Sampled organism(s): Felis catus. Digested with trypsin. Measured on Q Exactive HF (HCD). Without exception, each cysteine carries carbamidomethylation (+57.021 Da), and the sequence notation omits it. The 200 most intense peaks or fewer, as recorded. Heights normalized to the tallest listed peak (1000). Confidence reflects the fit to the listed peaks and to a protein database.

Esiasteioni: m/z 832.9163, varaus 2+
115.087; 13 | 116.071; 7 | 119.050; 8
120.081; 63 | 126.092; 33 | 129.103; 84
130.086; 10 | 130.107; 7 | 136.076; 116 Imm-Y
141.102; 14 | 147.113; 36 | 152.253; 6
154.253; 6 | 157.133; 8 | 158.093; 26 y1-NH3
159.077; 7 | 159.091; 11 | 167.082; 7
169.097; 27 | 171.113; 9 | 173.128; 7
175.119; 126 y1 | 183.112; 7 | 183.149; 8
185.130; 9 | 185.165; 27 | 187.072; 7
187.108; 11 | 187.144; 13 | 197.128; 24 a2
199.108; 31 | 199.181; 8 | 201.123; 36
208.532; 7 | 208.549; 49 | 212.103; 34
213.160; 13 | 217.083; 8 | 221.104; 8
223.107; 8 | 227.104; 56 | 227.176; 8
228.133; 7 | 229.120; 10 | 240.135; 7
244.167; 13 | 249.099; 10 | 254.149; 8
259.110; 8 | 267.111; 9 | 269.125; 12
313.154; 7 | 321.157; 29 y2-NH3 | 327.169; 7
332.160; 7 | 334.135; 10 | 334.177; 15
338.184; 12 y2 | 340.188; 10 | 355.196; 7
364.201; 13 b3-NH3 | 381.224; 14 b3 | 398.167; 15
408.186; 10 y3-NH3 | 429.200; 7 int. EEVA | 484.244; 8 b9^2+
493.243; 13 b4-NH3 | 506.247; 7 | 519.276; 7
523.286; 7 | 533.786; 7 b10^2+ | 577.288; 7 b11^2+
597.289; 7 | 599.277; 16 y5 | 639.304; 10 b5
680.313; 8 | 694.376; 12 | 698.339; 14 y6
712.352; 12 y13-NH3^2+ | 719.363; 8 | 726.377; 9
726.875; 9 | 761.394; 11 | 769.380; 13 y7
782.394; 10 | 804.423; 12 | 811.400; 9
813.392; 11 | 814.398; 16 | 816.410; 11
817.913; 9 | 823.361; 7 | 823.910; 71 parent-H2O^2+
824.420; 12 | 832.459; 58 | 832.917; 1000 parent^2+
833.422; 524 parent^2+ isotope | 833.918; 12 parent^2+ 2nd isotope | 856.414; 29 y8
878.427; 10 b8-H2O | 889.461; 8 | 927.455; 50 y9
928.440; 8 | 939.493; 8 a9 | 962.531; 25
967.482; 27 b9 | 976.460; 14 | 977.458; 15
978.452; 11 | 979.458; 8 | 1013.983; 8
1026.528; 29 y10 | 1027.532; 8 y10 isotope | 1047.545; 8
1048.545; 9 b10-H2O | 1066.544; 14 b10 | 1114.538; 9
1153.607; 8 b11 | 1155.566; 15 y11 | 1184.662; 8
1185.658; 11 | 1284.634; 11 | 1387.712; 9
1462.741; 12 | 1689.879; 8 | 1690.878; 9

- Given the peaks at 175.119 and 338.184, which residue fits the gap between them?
  Measured gap 163.065 versus residue mass 163.063: a match to tyrosine (Y).

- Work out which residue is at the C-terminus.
  Arginine, i.e. R.

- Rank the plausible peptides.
  1) [-17.0265]-QIREEVASAVSSSYR, probability 0.99

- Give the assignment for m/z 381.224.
  m/z 381.224 = b3; the first 3 residues (QIR), charge 1+.